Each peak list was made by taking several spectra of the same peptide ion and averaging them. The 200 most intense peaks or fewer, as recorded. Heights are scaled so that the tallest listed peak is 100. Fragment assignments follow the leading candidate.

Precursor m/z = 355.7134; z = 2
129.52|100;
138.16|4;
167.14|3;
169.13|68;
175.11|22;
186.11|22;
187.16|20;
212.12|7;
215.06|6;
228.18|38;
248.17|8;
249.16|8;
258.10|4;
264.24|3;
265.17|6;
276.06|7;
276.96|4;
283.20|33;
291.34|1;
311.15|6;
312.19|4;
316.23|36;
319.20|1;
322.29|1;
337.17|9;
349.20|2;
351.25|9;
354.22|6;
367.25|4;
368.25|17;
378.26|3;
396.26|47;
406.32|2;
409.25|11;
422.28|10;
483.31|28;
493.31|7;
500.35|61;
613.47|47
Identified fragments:
m/z 500.35: y5
m/z 613.47: y6 +I
m/z 396.26: b4
m/z 493.31: b5 +P
m/z 483.31: y5-17
m/z 378.26: b4-18
m/z 368.25: a4 or y4-18
Top candidate: PINAPAK (prob. 95%)
Chemical formula: C32H55N9O9
Monoisotopic mass: 709.4123 Da
Explained intensity: 31%
Bonds covered: 4 of 6
Order taken from the database: N3-A4, A6-K7

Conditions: The sample was prepared from Zea mays. Fragmented using HCD. Low-resolution MS/MS; allow 0.5 m/z on fragment masses.